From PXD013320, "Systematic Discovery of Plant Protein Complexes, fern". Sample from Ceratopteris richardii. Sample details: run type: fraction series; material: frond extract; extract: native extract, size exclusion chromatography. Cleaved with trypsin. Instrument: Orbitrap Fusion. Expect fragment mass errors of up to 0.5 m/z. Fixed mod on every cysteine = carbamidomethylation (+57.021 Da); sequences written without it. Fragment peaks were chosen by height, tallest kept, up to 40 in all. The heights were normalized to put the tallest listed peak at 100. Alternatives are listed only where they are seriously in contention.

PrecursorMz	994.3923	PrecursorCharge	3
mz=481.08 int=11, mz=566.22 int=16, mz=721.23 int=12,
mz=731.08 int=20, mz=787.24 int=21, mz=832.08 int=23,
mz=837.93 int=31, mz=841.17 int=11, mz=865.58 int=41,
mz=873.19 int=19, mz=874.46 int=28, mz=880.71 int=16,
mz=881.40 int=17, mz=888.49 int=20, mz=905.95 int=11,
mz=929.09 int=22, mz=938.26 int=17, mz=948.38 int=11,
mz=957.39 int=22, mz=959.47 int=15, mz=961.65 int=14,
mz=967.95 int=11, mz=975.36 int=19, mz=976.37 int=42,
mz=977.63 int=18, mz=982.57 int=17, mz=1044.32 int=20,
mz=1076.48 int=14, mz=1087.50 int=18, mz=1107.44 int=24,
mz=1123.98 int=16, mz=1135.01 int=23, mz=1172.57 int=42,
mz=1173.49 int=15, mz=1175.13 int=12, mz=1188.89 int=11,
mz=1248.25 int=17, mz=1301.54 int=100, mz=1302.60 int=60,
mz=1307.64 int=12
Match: SAAEGAGQDDAGAAEPM[Oxidation]EAENPNSEDAMET
Estimated probability: 60%
Also possible: none
Fragment annotation: 566.22 y5, 787.24 b9, 837.93 b18^2, 929.09 b20-H2O^2, 975.36 y9-H2O, 976.37 y9-NH3, 1107.44 y10, 1135.01 b24-H2O^2, 1172.57 b14, 1173.49 b14 isotope, 1301.54 b15 or b27^2, 1307.64 y12